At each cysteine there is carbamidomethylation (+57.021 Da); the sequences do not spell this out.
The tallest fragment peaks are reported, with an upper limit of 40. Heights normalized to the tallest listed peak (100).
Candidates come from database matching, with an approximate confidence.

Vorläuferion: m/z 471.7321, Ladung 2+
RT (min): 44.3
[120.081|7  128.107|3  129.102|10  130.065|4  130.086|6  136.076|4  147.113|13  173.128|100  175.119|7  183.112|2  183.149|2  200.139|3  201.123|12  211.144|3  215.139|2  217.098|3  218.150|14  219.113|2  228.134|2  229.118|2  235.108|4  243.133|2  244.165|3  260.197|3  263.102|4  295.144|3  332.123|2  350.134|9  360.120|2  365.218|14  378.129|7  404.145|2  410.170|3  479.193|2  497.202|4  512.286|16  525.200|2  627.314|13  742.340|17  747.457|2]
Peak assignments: 120.08 -> imm(F) | 129.10 -> y1-H2O+ | 130.09 -> y1-NH3+ | 147.11 -> y1+ | 173.13 -> a2+ | 183.11 -> b2-H2O+ | 200.14 -> y2-H2O+ | 201.12 -> b2+ | 218.15 -> y2+ | 219.11 -> FA internal | 229.12 -> LD internal | 235.11 -> N(deam)F-CO internal | 263.10 -> N(deam)F internal | 295.14 -> FF internal | 365.22 -> y3+ | 378.13 -> DN(deam)F internal | 410.17 -> N(deam)FF internal | 512.29 -> y4+ | 525.20 -> DN(deam)FF internal | 627.31 -> y5+ | 742.34 -> y6+
Candidates, best first:
#1 SLDN(deam)FFAK: 0.99
PTMs: deamidation on N4
Chemical formula: C44H63N9O14
Explained intensity: 81%
Cleavages seen: 6 of 7
From protein: Protein CDV3 homolog (CDV3, Q9UKY7)
Taxon: Homo sapiens

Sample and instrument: Biological source: Homo sapiens. Conditions of this sample: clinical group: histologically normal; time: adult; material: monocytes; extract: basic reversed-phase peptide fractionation; method: basic reversed-phase fractionation, LTQ Orbitrap Elite; fraction: 09. The peptides result from digestion with trypsin. MS2 fragmentation method: HCD.